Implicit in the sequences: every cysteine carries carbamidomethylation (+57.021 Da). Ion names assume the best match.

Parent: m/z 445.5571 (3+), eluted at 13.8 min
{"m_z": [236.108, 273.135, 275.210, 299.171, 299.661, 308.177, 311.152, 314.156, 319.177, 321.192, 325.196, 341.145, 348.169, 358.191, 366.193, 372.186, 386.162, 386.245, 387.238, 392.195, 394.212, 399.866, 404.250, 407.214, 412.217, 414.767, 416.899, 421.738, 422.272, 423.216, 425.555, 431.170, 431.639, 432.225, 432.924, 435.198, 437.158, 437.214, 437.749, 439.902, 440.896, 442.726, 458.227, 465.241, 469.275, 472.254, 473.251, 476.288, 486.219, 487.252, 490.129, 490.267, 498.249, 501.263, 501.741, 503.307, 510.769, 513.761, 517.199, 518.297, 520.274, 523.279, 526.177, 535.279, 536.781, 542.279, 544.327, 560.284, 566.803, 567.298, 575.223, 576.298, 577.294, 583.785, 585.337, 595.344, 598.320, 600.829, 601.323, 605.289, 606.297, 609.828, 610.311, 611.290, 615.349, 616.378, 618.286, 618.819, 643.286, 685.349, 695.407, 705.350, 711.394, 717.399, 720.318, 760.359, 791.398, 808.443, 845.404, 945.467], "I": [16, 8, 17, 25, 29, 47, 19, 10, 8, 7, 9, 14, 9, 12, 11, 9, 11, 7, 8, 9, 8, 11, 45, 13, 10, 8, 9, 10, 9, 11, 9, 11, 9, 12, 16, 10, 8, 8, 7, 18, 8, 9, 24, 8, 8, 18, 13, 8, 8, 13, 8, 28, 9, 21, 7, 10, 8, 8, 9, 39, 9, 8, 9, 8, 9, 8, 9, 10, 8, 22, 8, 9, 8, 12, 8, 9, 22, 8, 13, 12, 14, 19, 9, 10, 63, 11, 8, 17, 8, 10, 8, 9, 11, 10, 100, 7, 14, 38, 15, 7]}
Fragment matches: y(2)+ +KK 275.210, y(3)+ +E 404.250, y(4)+ +N 518.297, y(5)+ +P 615.349, y(5)++ 308.177, y(7)+ +DD 845.404, y(9)++ +KV 536.781, y(9)+++ 358.191, y(10)++ +F 610.311, y(10)+++ 407.214, b(4)+ 490.267, b(5)+ +D 605.289, b(6)+ +D 720.318, y(3)-H2O+ 386.245, y(4)-NH3+ 501.263, y(5)-NH3+ 598.320, y(5)-H2O++ 299.171, y(5)-NH3++ 299.661, y(10)-H2O++ 601.323, b(4)-H2O+ 472.254, a(5)+ 577.294, int. PNE 341.145, int. NEK 372.186, int. KVDD 458.227
Top candidate: DFKVDDPNEKK [very strong, 99%]
Modified residues: none
Molecular formula: C58H91N15O21
Monoisotopic mass: 1333.6514 Da
Bond coverage: 8 of 10
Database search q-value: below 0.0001
Observed mass: 1333.649 Da

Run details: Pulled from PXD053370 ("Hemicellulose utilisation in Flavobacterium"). The sample is from Flavobacterium sp. F52. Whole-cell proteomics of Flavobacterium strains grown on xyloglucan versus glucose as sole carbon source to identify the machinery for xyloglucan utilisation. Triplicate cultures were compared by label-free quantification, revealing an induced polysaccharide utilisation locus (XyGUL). Sample conditions: strain: DSM2064 (UW101); material: whole cells; medium: minimal A medium with glucose. The protease here was trypsin. Acquisition was done on Orbitrap Fusion.